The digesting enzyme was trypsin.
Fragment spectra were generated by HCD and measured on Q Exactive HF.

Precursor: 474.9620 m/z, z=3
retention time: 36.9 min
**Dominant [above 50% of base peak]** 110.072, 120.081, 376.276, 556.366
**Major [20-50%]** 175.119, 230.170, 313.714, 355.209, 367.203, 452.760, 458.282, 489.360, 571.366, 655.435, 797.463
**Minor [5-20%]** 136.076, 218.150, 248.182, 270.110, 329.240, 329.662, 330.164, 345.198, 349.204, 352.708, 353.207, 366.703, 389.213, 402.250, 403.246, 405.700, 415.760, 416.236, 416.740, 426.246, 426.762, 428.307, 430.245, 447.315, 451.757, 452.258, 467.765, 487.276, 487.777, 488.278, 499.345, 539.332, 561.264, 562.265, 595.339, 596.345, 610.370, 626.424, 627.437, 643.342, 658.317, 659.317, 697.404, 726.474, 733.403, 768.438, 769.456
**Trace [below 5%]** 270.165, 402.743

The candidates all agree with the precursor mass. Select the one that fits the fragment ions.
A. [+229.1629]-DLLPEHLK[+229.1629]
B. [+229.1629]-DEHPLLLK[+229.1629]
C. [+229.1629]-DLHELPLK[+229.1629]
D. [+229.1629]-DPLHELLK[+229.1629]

A. Matches (b and y ions) = 10 for A, 4 for B, 6 for C and 4 for D.

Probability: 99%
Labelled peaks:
  110.072 imm. H
  376.276 y1
  489.360 y2
  571.366 b3
  797.463 b5
  313.714 y3^2
  230.170 intact tag
  458.282 b2
  626.424 y3
  345.198 b1
  467.765 b6^2
  426.762 y5^2
Looks chimeric with: [+229.1629]-HLDHVAALFPGDVDR (4+), giving y1 175.119, y3 389.213, y5 561.264, b3 595.339, y6 658.317